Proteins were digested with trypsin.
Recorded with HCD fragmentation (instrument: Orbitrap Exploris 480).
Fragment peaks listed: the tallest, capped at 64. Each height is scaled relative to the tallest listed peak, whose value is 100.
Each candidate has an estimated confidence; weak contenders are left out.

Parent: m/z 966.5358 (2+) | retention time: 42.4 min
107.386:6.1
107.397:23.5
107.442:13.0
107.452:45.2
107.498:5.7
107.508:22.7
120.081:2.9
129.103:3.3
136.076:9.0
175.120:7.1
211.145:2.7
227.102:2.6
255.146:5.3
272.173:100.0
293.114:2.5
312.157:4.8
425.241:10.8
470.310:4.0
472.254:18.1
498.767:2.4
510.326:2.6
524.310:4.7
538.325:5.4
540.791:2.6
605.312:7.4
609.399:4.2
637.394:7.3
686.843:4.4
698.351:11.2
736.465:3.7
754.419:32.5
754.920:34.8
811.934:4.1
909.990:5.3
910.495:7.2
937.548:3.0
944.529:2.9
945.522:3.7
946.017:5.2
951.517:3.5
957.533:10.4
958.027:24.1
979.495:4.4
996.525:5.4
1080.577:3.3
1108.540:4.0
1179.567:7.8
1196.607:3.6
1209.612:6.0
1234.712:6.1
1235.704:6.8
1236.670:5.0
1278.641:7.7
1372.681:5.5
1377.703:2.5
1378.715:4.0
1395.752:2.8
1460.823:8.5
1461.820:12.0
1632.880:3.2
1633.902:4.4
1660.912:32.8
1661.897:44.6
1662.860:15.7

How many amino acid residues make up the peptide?
18 residues.

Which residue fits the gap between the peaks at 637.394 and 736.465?
The spacing of 99.071 matches valine (V), whose residue mass is 99.068.

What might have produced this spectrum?
LPVDLVVAEAARPEAEPR - 0.99

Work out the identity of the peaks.
175.120 y1, 272.173 y2, 472.254 y4, 698.351 y6, 996.525 y9, 498.767 y9 2+, 1196.607 y11, 754.419 y14 2+, 811.934 y15 2+, 909.990 y17 2+, 211.145 b2, 425.241 b4, 538.325 b5, 637.394 b6, 736.465 b7, 1234.712 b12, 1460.823 b14, 1660.912 b16, 255.146 y2-NH3, 979.495 y9-NH3, 1108.540 y10-NH3, 1278.641 y12-NH3, 609.399 a6, 957.533 precursor-H2O 2+, 958.027 precursor-NH3 2+, 227.102 internal PE, 312.157 internal PVD, 524.310 internal PVDLV, 754.920 y14 2+ M+1, 910.495 y17 2+ M+1, 1461.820 b14 M+1

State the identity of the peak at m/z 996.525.
Identity of m/z 996.525: y9 - the last 9 residues (AARPEAEPR), charge 1+.

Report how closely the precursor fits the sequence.
+4.9 ppm, based on a calculated m/z of 966.5311.

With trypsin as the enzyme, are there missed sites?
No.

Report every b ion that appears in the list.
b2, b4, b5, b6, b7, b12, b14 and b16.